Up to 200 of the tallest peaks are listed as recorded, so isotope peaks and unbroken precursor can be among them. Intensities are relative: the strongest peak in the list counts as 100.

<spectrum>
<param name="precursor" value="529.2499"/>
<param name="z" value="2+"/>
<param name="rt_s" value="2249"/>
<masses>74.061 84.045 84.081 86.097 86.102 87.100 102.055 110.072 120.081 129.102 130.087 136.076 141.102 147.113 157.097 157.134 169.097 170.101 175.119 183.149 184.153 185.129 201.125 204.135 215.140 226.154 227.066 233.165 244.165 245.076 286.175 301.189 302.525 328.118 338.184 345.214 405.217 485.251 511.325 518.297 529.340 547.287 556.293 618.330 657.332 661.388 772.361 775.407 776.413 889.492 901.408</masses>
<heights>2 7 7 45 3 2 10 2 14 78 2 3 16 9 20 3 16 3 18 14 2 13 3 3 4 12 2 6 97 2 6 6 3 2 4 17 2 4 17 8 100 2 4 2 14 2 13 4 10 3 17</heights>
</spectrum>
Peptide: GVEDTAFYR
Confidence in the match: very strong
Alternative assignments: none close
PTMs: none
Ions assigned: 74.061 [T immonium], 84.045 [E-H2O immonium], 102.055 [E immonium], 120.081 [F immonium], 129.102 [a2], 136.076 [Y immonium], 157.097 [b2], 175.119 [y1], 338.184 [y2], 485.251 [y3], 556.293 [y4], 657.332 [y5], 772.361 [y6], 901.408 [y7]

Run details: Derived from Microbacterium sp. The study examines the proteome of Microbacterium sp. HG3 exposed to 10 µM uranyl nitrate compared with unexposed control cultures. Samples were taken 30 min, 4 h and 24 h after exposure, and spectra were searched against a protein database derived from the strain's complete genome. Sample conditions: strain: HG3. The proteins underwent trypsin digestion. Mass spectrometer: Q Exactive HF.